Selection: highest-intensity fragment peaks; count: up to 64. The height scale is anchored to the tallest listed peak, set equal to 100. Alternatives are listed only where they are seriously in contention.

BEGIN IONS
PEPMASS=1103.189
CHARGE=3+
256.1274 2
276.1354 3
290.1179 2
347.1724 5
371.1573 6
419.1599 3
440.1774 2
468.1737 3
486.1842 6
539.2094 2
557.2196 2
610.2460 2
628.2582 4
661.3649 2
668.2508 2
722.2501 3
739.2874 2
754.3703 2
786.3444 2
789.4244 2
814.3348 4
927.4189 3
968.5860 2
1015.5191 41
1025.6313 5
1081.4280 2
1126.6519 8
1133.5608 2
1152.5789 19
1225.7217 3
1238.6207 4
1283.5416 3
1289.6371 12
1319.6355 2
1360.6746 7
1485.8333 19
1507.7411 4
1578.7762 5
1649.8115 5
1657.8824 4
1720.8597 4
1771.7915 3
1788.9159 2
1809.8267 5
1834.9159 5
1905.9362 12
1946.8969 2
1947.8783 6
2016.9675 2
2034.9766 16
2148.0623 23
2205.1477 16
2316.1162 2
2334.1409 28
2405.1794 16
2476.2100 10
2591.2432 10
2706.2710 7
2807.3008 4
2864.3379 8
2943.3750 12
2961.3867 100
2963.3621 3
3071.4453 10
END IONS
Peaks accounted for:
mz,ion
661.3649,y6
789.4244,y7
1015.5191,y9
1152.5789,y10
1289.6371,y11
1360.6746,y12
1507.7411,y13
754.3703,y13(2+)
1578.7762,y14
1649.8115,y15
1720.8597,y16
1905.9362,y18
2034.9766,y19
2148.0623,y20
2334.1409,y21
2405.1794,y22
2476.2100,y23
1238.6207,y23(2+)
2591.2432,y24
2706.2710,y25
2807.3008,y26
2864.3379,y27
2961.3867,y28
347.1724,b3
1947.8783,b19
2016.9675,y19-H2O
2316.1162,y21-H2O
2943.3750,y28-H2O
3071.4453,y29-H2O
814.3348,b8-H2O
256.1274,internal-PGT
276.1354,internal-FQ
371.1573,internal-PGTD
486.1842,internal-PGTDD
557.2196,internal-PGTDDA
Call: AFQPGTDDAAWLEANAAAFAHHPEQGSLTQR
ID confidence: 99%
Other possibilities: none
Elemental formula: C145H211N43O47; Bond coverage: 21 of 30; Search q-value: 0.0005; Residues whose order the peaks leave open: A1-Q3, A14-N15, P23-E24, G26-R31

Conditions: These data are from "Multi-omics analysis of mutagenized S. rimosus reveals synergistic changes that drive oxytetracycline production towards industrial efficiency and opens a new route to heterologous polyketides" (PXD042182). Sampled organism(s): Streptomyces rimosus subsp. rimosus. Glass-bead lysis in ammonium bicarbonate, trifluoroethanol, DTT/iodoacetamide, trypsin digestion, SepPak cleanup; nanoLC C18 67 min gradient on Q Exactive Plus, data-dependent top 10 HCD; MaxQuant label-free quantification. Proteins were proteolysed with trypsin. The software merged each recognised isotope cluster into one peak at charge 1.